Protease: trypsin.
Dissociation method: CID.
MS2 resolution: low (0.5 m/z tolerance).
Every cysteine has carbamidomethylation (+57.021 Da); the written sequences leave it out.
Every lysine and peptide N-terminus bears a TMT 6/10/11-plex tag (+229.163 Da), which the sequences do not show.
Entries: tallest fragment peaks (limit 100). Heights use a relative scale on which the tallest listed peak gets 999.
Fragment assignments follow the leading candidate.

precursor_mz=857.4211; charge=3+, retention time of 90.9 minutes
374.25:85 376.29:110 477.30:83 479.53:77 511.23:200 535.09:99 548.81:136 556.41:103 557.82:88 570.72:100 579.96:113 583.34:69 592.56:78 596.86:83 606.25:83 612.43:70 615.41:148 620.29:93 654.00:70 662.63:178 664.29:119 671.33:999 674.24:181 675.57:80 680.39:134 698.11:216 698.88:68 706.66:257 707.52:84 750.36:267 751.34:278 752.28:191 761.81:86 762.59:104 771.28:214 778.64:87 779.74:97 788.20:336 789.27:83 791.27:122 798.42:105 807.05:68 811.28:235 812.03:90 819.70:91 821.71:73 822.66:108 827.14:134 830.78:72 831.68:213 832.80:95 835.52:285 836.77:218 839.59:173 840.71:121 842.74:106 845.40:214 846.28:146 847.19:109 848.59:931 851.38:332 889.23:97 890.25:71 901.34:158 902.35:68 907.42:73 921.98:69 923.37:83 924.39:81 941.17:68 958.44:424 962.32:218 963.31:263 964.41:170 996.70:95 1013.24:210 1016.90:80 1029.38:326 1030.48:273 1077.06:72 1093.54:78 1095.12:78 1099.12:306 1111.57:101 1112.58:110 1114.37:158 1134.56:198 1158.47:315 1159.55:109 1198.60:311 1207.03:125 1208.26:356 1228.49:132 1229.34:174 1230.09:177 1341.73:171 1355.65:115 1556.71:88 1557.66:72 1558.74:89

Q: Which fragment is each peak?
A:
y3 +AQR	374.25
y4 +H	511.23
y5 +Y	674.24
y6 +N	788.20
y7 +L	901.34
y8 +G	958.44
y8++	479.53
y9 +A	1029.38
y10 +E	1158.47
y10++	579.96
y11 +A	1229.34
y11++	615.41
y14++ +TNL	779.74
b4	680.39
b5 +M	811.28
b7 +SD	1013.24
b9 +TN	1228.49
b10 +L	1341.73
b10++	671.33
b11++ +A	706.66
b13++ +EA	807.05
b14++ +G	835.52
b18++	1099.12
b19++ +A	1134.56
b20++ +Q	1198.60
b12++ or y6-NH3	771.28
b8 or y20++	1114.37
p-H2O+++	851.38
y6 isotope	789.27
y7 isotope	902.35
y10 isotope	1159.55

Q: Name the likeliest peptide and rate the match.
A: LYSSMSDTNLAEAGLNYHAQR - 99%

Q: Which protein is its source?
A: Protein bassoon (Bsn, O88737), residues 1985 to 2005.

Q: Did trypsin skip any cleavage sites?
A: No site was missed.

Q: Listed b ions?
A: b4, b5, b7, b9, b10, b11, b13, b14, b18, b19 and b20.